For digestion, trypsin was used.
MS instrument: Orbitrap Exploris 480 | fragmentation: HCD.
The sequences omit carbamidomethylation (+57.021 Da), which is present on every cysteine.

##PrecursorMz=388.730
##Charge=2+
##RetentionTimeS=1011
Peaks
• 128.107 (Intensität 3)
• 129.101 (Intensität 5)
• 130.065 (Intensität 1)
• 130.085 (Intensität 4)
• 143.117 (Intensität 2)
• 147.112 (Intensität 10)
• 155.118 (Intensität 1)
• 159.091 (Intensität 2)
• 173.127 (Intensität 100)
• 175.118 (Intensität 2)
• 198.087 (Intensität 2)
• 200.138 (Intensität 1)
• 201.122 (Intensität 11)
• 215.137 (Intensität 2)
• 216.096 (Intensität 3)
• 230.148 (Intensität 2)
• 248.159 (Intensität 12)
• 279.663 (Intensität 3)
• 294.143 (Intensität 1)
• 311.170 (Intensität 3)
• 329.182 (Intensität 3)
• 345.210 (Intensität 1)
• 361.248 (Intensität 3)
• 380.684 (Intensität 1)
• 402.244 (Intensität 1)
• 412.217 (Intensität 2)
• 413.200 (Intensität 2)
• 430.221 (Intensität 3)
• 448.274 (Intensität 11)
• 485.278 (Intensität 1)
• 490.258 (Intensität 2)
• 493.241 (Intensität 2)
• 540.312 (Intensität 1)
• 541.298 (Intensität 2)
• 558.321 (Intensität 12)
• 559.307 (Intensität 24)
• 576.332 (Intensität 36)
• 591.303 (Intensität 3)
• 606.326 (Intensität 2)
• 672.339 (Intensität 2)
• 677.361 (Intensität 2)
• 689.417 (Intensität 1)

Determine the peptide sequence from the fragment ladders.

Converting the precursor at m/z 388.730 (2+) to neutral mass gives 775.445 Da.

The y ladder begins at 19.018 (water plus a proton) and is read from the C-terminus:
y1 147.112: +128.094 = K
y2 248.159: +101.047 = T
y4 448.274: +200.115 = a gap that may be L/I + S, or T + V (this step gives no order)
y5 576.332: +128.058 = Q
y6 689.417: +113.085 = L/I
From the end of the y ladder to the whole peptide (MH+): 87.04 = S

b series, N-terminal end first, starting from the mass of a proton (1.007):
b2 201.122: +200.115 = a gap that may be L/I + S, or T + V (this step gives no order)
b3 329.182: +128.060 = Q

Sequence with mass gaps: SLQ[200.115]TK. Read L as L or I.

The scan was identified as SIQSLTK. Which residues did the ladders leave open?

- SL: calculated 200.116, observed 200.115
The peptide's calculated mass is 775.444 Da.

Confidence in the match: very high
Fragment matches:
- y1-H2O+, 129.101
- y1-NH3+, 130.085
- y1+, 147.112
- a2+, 173.127
- int QS-H2O, 198.087
- b2+, 201.122
- int LT, 215.137
- int QS, 216.096
- y2-H2O+, 230.148
- y2+, 248.159
- y5-H2O++, 279.663
- b3-H2O+, 311.170
- b3+, 329.182
- y6++, 345.210
- y4+, 448.274
- y5-H2O+, 558.321
- y5-NH3+, 559.307
- y5+, 576.332
- y6+, 689.417